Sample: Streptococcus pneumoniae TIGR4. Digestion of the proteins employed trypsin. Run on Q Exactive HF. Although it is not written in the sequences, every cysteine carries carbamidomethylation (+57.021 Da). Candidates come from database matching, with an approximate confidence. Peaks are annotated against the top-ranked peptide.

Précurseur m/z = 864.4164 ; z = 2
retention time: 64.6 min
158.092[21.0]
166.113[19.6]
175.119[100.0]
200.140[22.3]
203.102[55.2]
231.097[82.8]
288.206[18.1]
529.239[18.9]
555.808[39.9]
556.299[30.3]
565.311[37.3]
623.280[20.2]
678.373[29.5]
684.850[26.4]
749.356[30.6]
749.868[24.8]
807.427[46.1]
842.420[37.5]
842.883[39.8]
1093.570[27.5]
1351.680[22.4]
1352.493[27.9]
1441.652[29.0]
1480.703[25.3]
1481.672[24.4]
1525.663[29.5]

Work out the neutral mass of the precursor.
Evaluating 2 × (m/z − 1.00728) gives 1726.818 Da.

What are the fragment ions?
175.12 y(1)
288.21 y(2)
565.31 y(4)
807.43 y(6)
555.81 y(8)^2
684.85 y(10)^2
749.36 y(11)^2
231.10 b(2)
158.09 y(1)-NH3
1093.57 y(8)-NH3
1351.68 y(10)-NH3
1480.70 y(11)-NH3
203.10 a(2)

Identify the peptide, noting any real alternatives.
TEEEEFREIYNIR
Estimated confidence: 99%

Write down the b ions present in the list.
b2.

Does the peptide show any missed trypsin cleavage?
1 left uncut: after R7.

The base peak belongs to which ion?
The ion y(1) accounts for m/z 175.119: the last residue (R), charge 1+.

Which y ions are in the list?
y1, y2, y4, y6, y8, y10 and y11.